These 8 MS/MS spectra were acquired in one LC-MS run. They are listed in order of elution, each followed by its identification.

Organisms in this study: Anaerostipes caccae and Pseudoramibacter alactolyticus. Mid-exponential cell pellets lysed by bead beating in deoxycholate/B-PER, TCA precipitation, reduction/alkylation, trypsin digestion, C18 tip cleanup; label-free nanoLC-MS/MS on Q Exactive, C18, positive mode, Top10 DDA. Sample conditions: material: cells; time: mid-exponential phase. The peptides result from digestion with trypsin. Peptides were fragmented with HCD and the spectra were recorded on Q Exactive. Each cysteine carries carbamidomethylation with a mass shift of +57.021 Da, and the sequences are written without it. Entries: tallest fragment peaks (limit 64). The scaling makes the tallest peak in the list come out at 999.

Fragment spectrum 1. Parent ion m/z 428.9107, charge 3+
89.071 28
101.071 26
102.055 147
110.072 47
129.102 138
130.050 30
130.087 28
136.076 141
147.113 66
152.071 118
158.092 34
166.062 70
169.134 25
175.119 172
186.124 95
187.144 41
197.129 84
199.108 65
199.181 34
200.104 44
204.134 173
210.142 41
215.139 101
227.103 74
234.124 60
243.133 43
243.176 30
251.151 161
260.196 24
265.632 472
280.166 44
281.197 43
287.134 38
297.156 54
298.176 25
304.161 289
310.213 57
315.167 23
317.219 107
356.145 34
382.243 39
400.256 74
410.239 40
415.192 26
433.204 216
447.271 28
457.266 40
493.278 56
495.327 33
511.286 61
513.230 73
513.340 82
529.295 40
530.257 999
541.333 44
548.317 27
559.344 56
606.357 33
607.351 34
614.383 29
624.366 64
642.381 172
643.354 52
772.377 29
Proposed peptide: GKLTIEIPEER
Match confidence: firm
Runners-up: none
Modifications: none | Molecular formula: C56H97N15O19 | Matched intensity: 64% | Protein: Uncharacterized protein (ANACAC_01344, B0MCQ2) | Position in protein: 11-21 | Order taken from the database: G1-K2, L3-T4
Peaks accounted for: 102.055 immonium E | 158.092 y1-17 | 175.119 y1 | 186.124 b2 | 187.144 internal LT-28 | 197.129 internal LT-18 | 199.108 internal PE-28 | 215.139 internal LT | 227.103 internal PE | 243.133 internal IE | 265.632 y4^2+ | 281.197 b3-18 | 287.134 y2-17 | 304.161 y2 | 356.145 internal PEE | 382.243 b4-18 | 400.256 b4 | 415.192 y3-18 | 433.204 y3 | 457.266 internal LTIE | 495.327 b5-18 | 513.230 y4-17 | 513.340 b5 | 530.257 y4 | 614.383 a6 | 624.366 b6-18 | 642.381 b6 | 772.377 y6

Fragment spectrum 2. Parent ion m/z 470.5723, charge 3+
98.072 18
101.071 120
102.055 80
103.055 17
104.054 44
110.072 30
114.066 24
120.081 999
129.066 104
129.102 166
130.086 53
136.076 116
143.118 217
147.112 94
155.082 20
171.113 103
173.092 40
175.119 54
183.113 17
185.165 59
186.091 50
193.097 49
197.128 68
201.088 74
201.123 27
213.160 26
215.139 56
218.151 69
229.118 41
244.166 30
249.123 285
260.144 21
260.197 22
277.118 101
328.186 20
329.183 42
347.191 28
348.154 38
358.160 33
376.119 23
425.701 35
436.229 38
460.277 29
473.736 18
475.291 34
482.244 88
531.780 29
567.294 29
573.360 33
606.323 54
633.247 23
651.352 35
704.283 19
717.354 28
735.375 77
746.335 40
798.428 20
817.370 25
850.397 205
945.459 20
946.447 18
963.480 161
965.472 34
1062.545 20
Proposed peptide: FEAVLDEMKEAK
Match confidence: firm
Runners-up: none
Modifications: none | Molecular formula: C62H100N14O21S | Matched intensity: 76% | Protein: Pyruvate, phosphate dikinase (ppdK, B0MAG9) | Position in protein: 153-164 | Order taken from the database: F1-E2
Peaks accounted for: 102.055 immonium E | 104.054 immonium M | 120.081 immonium F | 129.102 y1-18 | 130.086 y1-17 | 143.118 internal AV-28 | 147.112 y1 | 171.113 internal AV | 173.092 internal EA-28 | 185.165 internal VL-28 | 201.088 internal EA | 201.123 y2-17 | 213.160 internal VL | 218.151 y2 | 229.118 internal LD | 249.123 a2 | 260.144 internal MK | 277.118 b2 | 328.186 internal VLD | 329.183 y3-18 | 347.191 y3 | 348.154 b3 | 358.160 internal LDE | 376.119 internal DEM | 425.701 y7^2+ | 473.736 y8-17^2+ | 475.291 y4 | 482.244 y8^2+ | 531.780 y9^2+ | 567.294 y10^2+ | 606.323 y5 | 717.354 y6-18 | 735.375 y6 | 850.397 y7 | 945.459 y8-18 | 946.447 y8-17 | 963.480 y8 | 1062.545 y9

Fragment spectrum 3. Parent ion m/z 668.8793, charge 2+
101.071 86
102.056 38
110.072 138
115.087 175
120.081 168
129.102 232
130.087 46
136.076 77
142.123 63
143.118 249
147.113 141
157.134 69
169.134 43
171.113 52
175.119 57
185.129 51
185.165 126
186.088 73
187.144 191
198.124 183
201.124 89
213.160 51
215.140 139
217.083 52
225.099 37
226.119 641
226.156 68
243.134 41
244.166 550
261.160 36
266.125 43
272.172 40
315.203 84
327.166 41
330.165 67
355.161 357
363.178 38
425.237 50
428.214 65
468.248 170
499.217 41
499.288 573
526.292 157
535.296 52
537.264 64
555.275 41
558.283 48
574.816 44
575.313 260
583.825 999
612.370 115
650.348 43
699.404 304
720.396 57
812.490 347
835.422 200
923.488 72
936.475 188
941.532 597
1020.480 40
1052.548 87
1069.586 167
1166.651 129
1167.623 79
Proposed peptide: GIPQELSLPSAPK
Match confidence: firm
Runners-up: none
Modifications: none | Molecular formula: C60H101N15O19 | Matched intensity: 73% | Protein: Aspartate-semialdehyde dehydrogenase (asd, B0MCE7) | Position in protein: 277-289 | Order taken from the database: G1-I2, P9-S10
Peaks accounted for: 101.071 immonium Q | 102.056 immonium E | 129.102 y1-18 | 130.087 y1-17 | 143.118 a2 | 147.113 y1 | 171.113 b2 | 198.124 internal PQ-28 | 201.124 internal LS | 215.140 internal EL-28 | 226.119 internal PQ | 226.156 y2-18 | 243.134 internal EL | 244.166 y2 | 315.203 y3 | 330.165 internal ELS | 355.161 internal PQE | 468.248 internal IPQE | 499.288 y5 | 526.292 y10-18^2+ | 535.296 y10^2+ | 555.275 internal PQELS | 574.816 y11-18^2+ | 575.313 y11-17^2+ | 583.825 y11^2+ | 612.370 y6 | 699.404 y7 | 812.490 y8 | 941.532 y9 | 1069.586 y10 | 1166.651 y11

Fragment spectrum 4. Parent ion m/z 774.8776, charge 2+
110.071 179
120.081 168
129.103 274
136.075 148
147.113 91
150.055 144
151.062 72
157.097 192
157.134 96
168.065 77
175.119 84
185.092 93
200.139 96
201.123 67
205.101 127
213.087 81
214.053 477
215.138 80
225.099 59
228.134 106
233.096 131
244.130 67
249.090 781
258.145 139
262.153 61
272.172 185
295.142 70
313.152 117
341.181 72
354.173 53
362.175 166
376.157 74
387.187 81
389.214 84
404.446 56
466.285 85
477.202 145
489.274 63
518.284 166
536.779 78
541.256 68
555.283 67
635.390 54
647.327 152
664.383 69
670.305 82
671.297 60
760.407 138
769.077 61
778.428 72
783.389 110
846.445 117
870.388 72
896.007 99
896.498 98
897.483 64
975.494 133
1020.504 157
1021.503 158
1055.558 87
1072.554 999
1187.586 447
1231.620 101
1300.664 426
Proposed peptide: TM(+15.99)IDPSQLELEEK
Match confidence: firm
Runners-up: none
Modifications: oxidation on M2 | Molecular formula: C65H109N15O26S | Matched intensity: 49% | Protein: Small ribosomal subunit protein uS5 (rpsE, B0MGV4) | Position in protein: 4-16 | Order taken from the database: T1-M2, S6-Q7, L10-E12
Peaks accounted for: 129.103 y1-18 | 147.113 y1 | 185.092 b2-64 | 213.087 internal DP | 249.090 b2 | 258.145 y2-18 | 295.142 internal PSQ-18 | 313.152 internal PSQ | 362.175 b3 | 387.187 y3-18 | 477.202 b4 | 518.284 y4 | 536.779 y9^2+ | 647.327 y5 | 760.407 y6 | 975.494 y8 | 1072.554 y9 | 1187.586 y10 | 1300.664 y11

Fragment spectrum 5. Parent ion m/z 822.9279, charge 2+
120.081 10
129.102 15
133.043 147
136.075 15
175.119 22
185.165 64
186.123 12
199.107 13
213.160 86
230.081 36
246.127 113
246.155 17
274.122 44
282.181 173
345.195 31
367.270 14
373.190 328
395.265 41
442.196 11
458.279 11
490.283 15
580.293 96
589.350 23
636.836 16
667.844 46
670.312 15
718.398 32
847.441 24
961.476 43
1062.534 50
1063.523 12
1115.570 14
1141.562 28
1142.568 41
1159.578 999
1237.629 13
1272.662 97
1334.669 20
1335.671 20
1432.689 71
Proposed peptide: VLCIPTNEEVMIAR
Match confidence: firm
Runners-up: none
Modifications: only the fixed ones | Molecular formula: C70H121N19O22S2 | Matched intensity: 82% | Protein: Acetate kinase (ackA, B0M9X0) | Position in protein: 379-392 | Order taken from the database: V1-L2, M11-I12
Peaks accounted for: 133.043 immonium C(cam) | 175.119 y1 | 185.165 a2 | 199.107 internal PT | 213.160 b2 | 246.127 internal LC-28 | 246.155 y2 | 274.122 internal LC | 345.195 a3 | 373.190 b3 | 442.196 internal PTNE | 490.283 y4 | 580.293 y10^2+ | 589.350 y5 | 636.836 y11^2+ | 718.398 y6 | 847.441 y7 | 961.476 y8 | 1062.534 y9 | 1141.562 y10-18 | 1159.578 y10 | 1272.662 y11 | 1432.689 y12

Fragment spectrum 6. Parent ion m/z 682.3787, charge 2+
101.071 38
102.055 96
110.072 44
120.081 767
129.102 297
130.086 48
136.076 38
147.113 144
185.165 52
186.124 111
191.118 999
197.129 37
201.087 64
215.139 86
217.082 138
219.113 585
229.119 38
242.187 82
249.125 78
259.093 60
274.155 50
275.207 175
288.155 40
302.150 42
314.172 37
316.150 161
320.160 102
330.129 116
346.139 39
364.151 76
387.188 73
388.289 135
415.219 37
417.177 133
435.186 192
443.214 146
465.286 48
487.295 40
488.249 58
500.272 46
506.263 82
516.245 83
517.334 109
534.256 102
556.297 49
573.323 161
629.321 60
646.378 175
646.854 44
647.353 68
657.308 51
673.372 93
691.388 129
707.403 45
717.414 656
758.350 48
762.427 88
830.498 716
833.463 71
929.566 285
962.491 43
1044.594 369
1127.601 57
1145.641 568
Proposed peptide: AFTDVIAEELKK
Match confidence: firm
Runners-up: none
Modifications: none | Molecular formula: C62H102N14O20 | Matched intensity: 86% | Protein: DNA-binding protein HU (hup, B0MEU3) | Position in protein: 27-38 | Order taken from the database: none
Peaks accounted for: 102.055 immonium E | 120.081 immonium F | 129.102 y1-18 | 130.086 y1-17 | 147.113 y1 | 191.118 a2 | 201.087 internal AE | 217.082 internal TD | 219.113 b2 | 242.187 internal LK | 249.125 internal FT | 259.093 internal EE | 275.207 y2 | 302.150 b3-18 | 314.172 internal IAE | 316.150 internal TDV | 320.160 b3 | 330.129 internal AEE | 346.139 internal FTD-18 | 364.151 internal FTD | 388.289 y3 | 417.177 b4-18 | 435.186 b4 | 443.214 internal IAEE | 465.286 y8^2+ | 500.272 internal EELK | 506.263 a5 | 516.245 b5-18 | 517.334 y4 | 534.256 b5 | 573.323 y10^2+ | 646.378 y5 | 646.854 y11^2+ | 647.353 y11^2+ 13C | 673.372 parent-18^2+ | 717.414 y6 | 830.498 y7 | 929.566 y8 | 1044.594 y9 | 1145.641 y10
Likely also present: EIGKTPVQVEEAAGFVVNR (3+, m/z 681.70): 487.295 y4 | 691.388 y6 | 762.427 y7 | 833.463 y8

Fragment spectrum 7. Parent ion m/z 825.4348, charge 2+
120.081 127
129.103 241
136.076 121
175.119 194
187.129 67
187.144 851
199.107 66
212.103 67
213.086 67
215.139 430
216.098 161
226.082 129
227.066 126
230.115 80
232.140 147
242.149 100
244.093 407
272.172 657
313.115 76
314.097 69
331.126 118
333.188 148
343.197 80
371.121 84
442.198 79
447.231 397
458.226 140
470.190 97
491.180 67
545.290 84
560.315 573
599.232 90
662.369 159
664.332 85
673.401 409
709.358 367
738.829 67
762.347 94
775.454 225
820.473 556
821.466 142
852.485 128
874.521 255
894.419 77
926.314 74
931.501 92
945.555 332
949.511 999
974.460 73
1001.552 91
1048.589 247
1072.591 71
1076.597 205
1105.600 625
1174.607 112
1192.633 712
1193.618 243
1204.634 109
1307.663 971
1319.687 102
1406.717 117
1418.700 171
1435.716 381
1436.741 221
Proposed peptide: TLQDSGVEFIINTGR
Match confidence: good
Runners-up: none
Modifications: none | Molecular formula: C71H116N20O25 | Matched intensity: 64% | Protein: Cof-like hydrolase (ANACAC_00388, B0MA15) | Position in protein: 30-44 | Order taken from the database: T1-L2
Peaks accounted for: 120.081 immonium F | 175.119 y1 | 187.144 a2 | 215.139 b2 | 216.098 internal NT | 232.140 y2 | 242.149 internal LQ | 244.093 internal QD | 313.115 internal QDS-18 | 331.126 internal QDS | 333.188 y3 | 343.197 b3 | 447.231 y4 | 458.226 b4 | 560.315 y5 | 673.401 y6 | 709.358 y13-18^2+ | 820.473 y7 | 931.501 y8-18 | 949.511 y8 | 1048.589 y9 | 1105.600 y10 | 1192.633 y11 | 1307.663 y12 | 1435.716 y13

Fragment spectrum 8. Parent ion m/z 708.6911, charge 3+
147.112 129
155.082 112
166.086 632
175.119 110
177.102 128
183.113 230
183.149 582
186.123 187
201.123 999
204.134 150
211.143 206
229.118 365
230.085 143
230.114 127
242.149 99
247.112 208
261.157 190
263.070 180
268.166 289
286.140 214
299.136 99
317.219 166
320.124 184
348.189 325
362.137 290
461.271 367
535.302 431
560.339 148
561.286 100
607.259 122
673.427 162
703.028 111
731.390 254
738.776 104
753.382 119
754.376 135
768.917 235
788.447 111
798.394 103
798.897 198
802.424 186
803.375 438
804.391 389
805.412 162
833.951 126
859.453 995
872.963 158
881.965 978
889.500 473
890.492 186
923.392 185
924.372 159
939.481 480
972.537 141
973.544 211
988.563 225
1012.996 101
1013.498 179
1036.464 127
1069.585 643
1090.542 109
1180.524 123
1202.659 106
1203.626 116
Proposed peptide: VM(+15.99)DPETGFDKVTDLVLSGGK
Match confidence: firm
Runners-up: none
Modifications: oxidation on M2 | Molecular formula: C92H150N22O33S | Matched intensity: 38% | Protein: Dihydroorotase (pyrC, B0MGI9) | Position in protein: 9-28 | Order taken from the database: P4-E5, T6-K10
Peaks accounted for: 147.112 y1 | 166.086 y4-17^2+ | 183.113 b2-64 | 186.123 y2-18 | 204.134 y2 | 247.112 b2 | 261.157 y3 | 320.124 internal GFD | 348.189 y4 | 362.137 b3 | 461.271 y5 | 560.339 y6 | 673.427 y7 | 768.917 y15^2+ | 788.447 y8 | 872.963 y17-18^2+ | 881.965 y17^2+ | 889.500 y9 | 939.481 y18^2+ | 988.563 y10 | 1012.996 y19^2+ | 1013.498 y19^2+ 13C